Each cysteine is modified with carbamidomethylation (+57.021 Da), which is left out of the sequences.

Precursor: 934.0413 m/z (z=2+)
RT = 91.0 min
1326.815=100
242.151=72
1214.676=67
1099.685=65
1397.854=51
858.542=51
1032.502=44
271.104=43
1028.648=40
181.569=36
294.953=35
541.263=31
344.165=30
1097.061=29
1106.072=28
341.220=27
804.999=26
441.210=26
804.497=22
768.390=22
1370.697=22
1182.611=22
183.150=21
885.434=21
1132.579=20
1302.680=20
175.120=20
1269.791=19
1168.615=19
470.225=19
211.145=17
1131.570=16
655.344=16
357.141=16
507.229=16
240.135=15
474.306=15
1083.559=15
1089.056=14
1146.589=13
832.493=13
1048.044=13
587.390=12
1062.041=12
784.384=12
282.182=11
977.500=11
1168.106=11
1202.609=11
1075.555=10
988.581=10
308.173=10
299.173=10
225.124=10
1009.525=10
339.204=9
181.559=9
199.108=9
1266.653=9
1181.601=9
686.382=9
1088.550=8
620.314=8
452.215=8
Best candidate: SGDPLAGK(+42.01)AK(+42.01)GTILSLVR
Reliability: 0.90
Monoisotopic mass: 1866.0575 Da; Matched intensity: 44%; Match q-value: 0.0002; Protein: Probable mannosyltransferase KTR4 (KTR4, P38131); Species: Saccharomyces cerevisiae; Order not shown by the fragments: S1-D3, G11-I13, S15-V17
Identified fragments:
y(1): 175.120
y(4): 474.306
y(5): 587.390
y(8): 858.542
y(9): 1028.648
y(10): 1099.685
y(11): 1269.791
y(12): 1326.815
y(13): 1397.854
y(15) 2+: 804.497
b(4): 357.141
b(5): 470.225
b(6): 541.263
b(8): 768.390
b(10): 1009.525
b(5)-H2O: 452.215
internal LAG: 242.151
internal PLA: 282.182
internal AGK(+42.01): 299.173
internal PLAG: 339.204
y(15) 2+ isotope: 804.999

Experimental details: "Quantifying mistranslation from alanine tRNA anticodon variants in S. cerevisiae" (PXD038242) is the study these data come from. Organism(s): Saccharomyces cerevisiae. Recorded for this sample: material: cells; medium: medium lacking leucine and uracil. The proteins had been digested by trypsin. Instrument: Orbitrap Eclipse (fragmentation by HCD).